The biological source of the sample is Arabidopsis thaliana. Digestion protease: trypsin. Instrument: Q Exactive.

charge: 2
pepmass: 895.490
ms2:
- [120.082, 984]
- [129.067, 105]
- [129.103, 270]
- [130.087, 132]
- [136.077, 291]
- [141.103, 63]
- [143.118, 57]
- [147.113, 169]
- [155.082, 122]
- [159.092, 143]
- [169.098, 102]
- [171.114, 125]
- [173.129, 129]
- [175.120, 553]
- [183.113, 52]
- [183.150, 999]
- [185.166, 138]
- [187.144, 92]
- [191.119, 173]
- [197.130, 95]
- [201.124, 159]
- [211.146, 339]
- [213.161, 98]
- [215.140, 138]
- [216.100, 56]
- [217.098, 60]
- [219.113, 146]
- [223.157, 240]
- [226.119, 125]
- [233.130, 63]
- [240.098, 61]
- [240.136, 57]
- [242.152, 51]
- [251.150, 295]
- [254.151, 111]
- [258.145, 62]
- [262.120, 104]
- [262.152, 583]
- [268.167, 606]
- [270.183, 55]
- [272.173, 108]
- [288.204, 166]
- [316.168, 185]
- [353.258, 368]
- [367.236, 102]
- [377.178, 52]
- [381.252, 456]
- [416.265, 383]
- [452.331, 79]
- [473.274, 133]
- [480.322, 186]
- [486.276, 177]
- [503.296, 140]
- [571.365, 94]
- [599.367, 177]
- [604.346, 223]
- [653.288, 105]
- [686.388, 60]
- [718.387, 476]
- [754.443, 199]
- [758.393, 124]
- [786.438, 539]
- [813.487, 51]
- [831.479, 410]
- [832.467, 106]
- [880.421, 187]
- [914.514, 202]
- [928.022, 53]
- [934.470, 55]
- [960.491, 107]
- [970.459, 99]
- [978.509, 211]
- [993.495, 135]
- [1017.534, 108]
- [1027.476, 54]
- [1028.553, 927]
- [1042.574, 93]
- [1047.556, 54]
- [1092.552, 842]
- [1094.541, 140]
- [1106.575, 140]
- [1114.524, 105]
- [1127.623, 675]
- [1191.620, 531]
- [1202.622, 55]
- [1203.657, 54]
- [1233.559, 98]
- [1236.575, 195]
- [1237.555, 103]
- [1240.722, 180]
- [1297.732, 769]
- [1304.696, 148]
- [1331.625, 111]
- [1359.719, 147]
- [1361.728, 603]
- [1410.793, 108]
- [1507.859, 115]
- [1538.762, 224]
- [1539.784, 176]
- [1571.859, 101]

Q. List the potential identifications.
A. FAPIGLVNM(ox)LNTSGAIR - 0.99

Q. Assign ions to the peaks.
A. 175.120 is y1+, 288.204 is y2+, 416.265 is y4+, 503.296 is y5+, 604.346 is y6+, 718.387 is y7+, 831.479 is y8+, 978.509 is y9+, 1092.552 is y10+, 1191.620 is y11+, 1304.696 is y12+, 1361.728 is y13+, 1571.859 is y15+, 786.438 is y15++, 219.113 is b2+, 316.168 is b3+, 486.276 is b5+, 599.367 is b6+, 914.514 is y9-CH4SO+, 960.491 is y9-H2O+, 1028.553 is y10-CH4SO+, 1127.623 is y11-CH4SO+, 1297.732 is y13-CH4SO+, 1507.859 is y15-CH4SO+, 191.119 is a2+, 571.365 is a6+, 216.100 is int(SGA), 242.152 is int(GAI), 268.167 is int(PIG), 270.183 is int(GLV), 381.252 is int(PIGL), 480.322 is int(PIGLV), 120.082 is F immonium

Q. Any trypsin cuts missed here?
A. Count: 0.

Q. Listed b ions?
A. b2, b3, b5 and b6.